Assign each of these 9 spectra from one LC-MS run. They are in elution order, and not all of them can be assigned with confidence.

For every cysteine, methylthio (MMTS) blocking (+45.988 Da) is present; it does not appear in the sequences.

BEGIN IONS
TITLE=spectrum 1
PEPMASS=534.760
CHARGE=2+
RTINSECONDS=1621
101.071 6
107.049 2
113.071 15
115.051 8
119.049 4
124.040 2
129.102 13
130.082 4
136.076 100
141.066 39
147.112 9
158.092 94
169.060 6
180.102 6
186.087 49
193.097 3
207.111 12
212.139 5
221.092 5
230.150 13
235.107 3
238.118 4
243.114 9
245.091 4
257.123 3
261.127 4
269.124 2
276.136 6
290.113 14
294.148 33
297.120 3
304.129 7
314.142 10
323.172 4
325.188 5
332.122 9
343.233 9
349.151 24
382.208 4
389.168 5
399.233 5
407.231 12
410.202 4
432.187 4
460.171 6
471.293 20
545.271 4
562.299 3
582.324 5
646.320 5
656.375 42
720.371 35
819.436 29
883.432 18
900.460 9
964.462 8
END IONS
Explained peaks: 101.07 (imm(Q)); 129.10 (y1-H2O); 136.08 (imm(Y)); 147.11 (y1); 158.09 (a2); 169.06 (b2-NH3); 186.09 (b2); 193.10 (int YG-CO); 207.11 (int AY-CO); 221.09 (int YG); 230.15 (y2-CH4SO); 235.11 (int AY); 257.12 (int QGA); 261.13 (int IM[Oxidation]); 276.14 (y2-H2O); 294.15 (y2); 332.12 (b3-NH3); 343.23 (y3-CH4SO); 349.15 (b3); 407.23 (y3); 471.29 (y5-CH4SO); 646.32 (y6-NH3); 656.38 (y7-CH4SO); 720.37 (y7); 819.44 (y8-CH4SO); 883.43 (y8)
Sequences that fit:
1. NAYGQGAIM[Oxidation]K - almost certain
Chemical formula: C45H73N13O15S
Bonds covered: 5 of 9
Measured neutral mass: 1067.505 Da

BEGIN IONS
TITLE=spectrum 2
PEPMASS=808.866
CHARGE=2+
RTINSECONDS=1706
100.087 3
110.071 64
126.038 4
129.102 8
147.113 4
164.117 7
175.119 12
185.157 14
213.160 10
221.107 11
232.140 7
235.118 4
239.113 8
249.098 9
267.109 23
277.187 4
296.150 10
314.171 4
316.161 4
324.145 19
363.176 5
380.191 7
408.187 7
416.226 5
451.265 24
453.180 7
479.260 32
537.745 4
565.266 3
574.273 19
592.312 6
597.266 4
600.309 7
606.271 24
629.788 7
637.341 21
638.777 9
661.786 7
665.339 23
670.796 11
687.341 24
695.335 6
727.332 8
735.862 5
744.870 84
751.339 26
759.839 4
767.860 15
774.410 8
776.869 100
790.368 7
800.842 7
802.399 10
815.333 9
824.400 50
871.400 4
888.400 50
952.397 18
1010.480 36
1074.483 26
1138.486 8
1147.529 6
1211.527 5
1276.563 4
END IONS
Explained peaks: 110.07 (imm(H)); 175.12 (y1); 213.16 (b2); 451.27 (a4); 479.26 (b4); 637.34 (a5); 665.34 (b5); 751.34 (y7-CH4SO); 776.87 (precursor-CH4SO 2+); 802.40 (b6); 815.33 (y7); 888.40 (y8-CH4SO); 952.40 (y8); 1074.48 (y9-CH4SO); 1138.49 (y9)
Sequences that fit:
1. VLEHWHSGTM[Oxidation]TM[Oxidation]R - highly likely
Chemical formula: C68H105N21O21S2
Bonds covered: 5 of 12
Measured neutral mass: 1615.717 Da

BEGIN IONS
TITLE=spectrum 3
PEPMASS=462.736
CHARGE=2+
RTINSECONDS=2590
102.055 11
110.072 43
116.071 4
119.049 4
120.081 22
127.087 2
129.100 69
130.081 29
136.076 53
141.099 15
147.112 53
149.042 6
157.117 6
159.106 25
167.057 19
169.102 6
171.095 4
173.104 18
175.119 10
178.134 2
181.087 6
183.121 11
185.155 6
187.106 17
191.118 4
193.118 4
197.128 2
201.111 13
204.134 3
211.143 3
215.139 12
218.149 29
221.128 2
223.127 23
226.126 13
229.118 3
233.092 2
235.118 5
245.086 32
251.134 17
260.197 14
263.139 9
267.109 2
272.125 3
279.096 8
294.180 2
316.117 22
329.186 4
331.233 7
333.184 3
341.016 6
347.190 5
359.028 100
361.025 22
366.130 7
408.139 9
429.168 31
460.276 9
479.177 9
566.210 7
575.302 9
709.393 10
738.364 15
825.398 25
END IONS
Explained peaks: 102.06 (imm(E)); 136.08 (imm(Y)); 147.11 (y1); 187.11 (b2); 260.20 (y2); 331.23 (y3); 366.13 (int SYD); 408.14 (int YDE); 460.28 (y4); 479.18 (int YDEA); 575.30 (y5); 738.36 (y6); 825.40 (y7)
Sequences that fit:
1. VSYDEAIK - almost certain
Chemical formula: C41H65N9O15
Bonds covered: 7 of 7
Measured neutral mass: 923.457 Da

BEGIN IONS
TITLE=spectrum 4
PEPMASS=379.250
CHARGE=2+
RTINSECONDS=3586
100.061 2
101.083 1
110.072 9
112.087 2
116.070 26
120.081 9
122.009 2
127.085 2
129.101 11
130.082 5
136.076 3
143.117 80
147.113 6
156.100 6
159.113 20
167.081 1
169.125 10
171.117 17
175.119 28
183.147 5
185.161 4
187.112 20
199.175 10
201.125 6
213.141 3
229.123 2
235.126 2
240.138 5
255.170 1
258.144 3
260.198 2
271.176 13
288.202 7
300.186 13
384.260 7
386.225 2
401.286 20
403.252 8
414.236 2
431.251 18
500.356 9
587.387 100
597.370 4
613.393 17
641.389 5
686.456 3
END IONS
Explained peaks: 112.09 (imm(R-NH3)); 143.12 (a2); 175.12 (y1); 240.14 (b3-H2O); 258.14 (b3); 271.18 (y2-NH3); 288.20 (y2); 384.26 (y3-NH3); 401.29 (y3); 500.36 (y4); 587.39 (y5); 686.46 (y6)
Sequences that fit:
1. AVSVLLR - highly likely
2. AVSVILR - less likely
The sequence fits with Ile and with Leu.
Chemical formula: C34H64N10O9
Bonds covered: 6 of 6
Measured neutral mass: 756.485 Da

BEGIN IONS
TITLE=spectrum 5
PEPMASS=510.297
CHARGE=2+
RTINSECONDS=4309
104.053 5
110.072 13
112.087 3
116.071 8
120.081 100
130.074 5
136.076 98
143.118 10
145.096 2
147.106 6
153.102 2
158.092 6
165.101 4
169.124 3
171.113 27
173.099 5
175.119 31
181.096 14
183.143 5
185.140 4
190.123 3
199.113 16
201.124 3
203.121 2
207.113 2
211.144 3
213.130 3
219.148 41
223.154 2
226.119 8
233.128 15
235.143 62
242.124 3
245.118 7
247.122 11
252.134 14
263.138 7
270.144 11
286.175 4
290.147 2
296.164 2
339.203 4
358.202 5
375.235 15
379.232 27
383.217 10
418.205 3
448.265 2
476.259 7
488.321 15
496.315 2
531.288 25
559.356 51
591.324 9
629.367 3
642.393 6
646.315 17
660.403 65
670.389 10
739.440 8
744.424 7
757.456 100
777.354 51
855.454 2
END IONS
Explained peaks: 112.09 (imm(R-NH3)); 136.08 (imm(Y)); 158.09 (y1-NH3); 175.12 (y1); 201.12 (int LS); 235.14 (a2); 252.13 (int PTA-H2O); 263.14 (b2); 270.14 (int PTA); 286.18 (int TAI); 375.24 (y3); 379.23 (y7 2+); 488.32 (y4); 496.32 (int PTAIL); 559.36 (y5); 642.39 (y6-H2O); 660.40 (y6); 739.44 (y7-H2O); 757.46 (y7)
Sequences that fit:
1. YVPTAILSR - almost certain
Chemical formula: C47H78N12O13
Bonds covered: 6 of 8
Measured neutral mass: 1018.579 Da

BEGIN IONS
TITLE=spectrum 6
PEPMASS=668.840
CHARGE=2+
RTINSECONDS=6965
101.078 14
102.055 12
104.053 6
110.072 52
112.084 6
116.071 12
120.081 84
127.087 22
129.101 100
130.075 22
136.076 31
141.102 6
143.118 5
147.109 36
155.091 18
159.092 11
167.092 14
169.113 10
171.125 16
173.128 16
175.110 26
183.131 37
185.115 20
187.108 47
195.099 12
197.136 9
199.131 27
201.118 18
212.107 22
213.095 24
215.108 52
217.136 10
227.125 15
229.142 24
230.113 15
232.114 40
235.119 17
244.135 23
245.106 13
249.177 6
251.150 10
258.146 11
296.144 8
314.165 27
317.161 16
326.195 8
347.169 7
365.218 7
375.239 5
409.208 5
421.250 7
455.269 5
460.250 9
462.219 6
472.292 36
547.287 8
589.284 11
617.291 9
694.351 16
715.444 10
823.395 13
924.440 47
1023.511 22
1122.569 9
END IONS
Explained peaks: 102.06 (imm(E)); 120.08 (imm(F)); 187.11 (a2); 314.17 (b3); 347.17 (y3); 460.25 (y4); 547.29 (y5); 694.35 (y6); 823.40 (y7); 924.44 (y8); 1023.51 (y9); 1122.57 (y10)
Sequences that fit:
1. DVVVTEFSLDGR - about even
2. DVVVTEFSIDGR - about even
The sequence fits with Ile and with Leu.
Measured neutral mass: 1335.665 Da

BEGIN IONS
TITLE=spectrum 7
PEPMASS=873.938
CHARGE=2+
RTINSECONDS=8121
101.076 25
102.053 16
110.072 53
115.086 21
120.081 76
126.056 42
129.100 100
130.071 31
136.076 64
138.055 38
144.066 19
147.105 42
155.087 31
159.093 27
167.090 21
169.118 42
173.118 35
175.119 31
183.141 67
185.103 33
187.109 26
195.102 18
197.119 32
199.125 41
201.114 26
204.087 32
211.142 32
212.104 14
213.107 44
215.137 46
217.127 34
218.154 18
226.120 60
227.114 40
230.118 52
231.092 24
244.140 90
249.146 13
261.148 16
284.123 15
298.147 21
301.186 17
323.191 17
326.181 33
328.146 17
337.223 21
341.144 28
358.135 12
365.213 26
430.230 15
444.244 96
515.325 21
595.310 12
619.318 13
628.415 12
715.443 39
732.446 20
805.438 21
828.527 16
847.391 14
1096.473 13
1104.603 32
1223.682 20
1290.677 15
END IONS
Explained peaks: 120.08 (imm(F)); 159.09 (imm(W)); 218.15 (y2); 444.24 (y4); 805.44 (y7); 1104.60 (y10); 1290.68 (y11)
Sequences that fit:
1. VNNEWGEIFTLPEAK - highly likely
Chemical formula: C80H119N19O25
Bonds covered: 5 of 14
Measured neutral mass: 1745.861 Da

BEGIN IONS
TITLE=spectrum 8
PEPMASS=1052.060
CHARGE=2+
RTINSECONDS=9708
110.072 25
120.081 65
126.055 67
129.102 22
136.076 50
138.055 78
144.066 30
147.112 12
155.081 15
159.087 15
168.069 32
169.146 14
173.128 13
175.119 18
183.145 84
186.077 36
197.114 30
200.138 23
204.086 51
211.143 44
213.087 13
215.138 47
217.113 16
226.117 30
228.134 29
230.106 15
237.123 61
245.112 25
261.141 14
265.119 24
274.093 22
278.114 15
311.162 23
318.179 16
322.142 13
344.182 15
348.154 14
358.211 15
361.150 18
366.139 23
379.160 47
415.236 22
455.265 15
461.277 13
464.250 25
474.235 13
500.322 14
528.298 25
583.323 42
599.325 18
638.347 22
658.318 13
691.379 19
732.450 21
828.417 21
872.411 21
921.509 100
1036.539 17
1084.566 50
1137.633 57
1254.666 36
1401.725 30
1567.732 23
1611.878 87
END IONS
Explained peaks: 120.08 (imm(F)); 129.10 (y1-H2O); 136.08 (imm(Y)); 147.11 (y1); 228.13 (int GGI); 237.12 (a2); 265.12 (b2); 278.11 (int YGG); 318.18 (int IFG); 322.14 (b3); 348.15 (int YPS); 358.21 (int PIF); 361.15 (b4-H2O); 379.16 (b4); 415.24 (int PIFG); 461.28 (y4); 474.24 (b5-H2O); 599.33 (y10 2+); 691.38 (int PIFGLY); 921.51 (y8); 1084.57 (y9); 1254.67 (y11); 1401.73 (y12); 1611.88 (y14)
Sequences that fit:
1. TYGGIPIFGLYPSYLNTVK - almost certain
Chemical formula: C102H151N21O27
Bonds covered: 11 of 18
Measured neutral mass: 2102.105 Da

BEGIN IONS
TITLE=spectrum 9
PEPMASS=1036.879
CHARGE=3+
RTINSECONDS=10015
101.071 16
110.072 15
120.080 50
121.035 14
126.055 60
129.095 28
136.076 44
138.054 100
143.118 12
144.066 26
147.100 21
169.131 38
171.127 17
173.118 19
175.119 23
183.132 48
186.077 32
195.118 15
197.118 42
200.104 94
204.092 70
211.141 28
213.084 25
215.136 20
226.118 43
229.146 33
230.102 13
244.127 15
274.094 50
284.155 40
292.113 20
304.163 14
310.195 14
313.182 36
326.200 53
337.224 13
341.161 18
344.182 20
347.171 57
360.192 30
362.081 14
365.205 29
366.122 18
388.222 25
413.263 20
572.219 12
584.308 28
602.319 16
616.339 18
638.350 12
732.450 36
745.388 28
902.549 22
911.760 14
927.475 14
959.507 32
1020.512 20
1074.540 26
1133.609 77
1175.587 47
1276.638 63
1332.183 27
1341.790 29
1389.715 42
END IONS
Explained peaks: 101.07 (imm(Q)); 110.07 (imm(H)); 120.08 (imm(F)); 143.12 (a2); 175.12 (y1); 304.16 (y2); 344.18 (int TIE); 616.34 (y5); 638.35 (b7-NH3); 745.39 (y6); 959.51 (y8); 1020.51 (b10); 1074.54 (y9); 1133.61 (b11); 1175.59 (y10); 1276.64 (y11); 1389.72 (y12)
Sequences that fit:
1. GIANVSLNHNIPVSFGVLTTDTIEQAIER - highly likely
Chemical formula: C136H222N38O45
Bonds covered: 11 of 28
Measured neutral mass: 3107.615 Da

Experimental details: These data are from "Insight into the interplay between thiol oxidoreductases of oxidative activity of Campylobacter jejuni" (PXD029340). This sample is of Campylobacter jejuni subsp. jejuni 81116 origin. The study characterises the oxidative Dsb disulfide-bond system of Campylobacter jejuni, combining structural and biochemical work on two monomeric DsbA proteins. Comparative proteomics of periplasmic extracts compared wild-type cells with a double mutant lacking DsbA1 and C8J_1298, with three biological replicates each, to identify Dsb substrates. Recorded for this sample: strain: 81116; genome: CP000814; material: cells; extract: periplasmic proteins (osmotic shock, TCA precipitation); medium: BHI with 5% fetal bovine serum; time: 16-18 h; setting: microaerobic, 37 °C. The peptides come from proteins digested with trypsin. Measured on Q Exactive.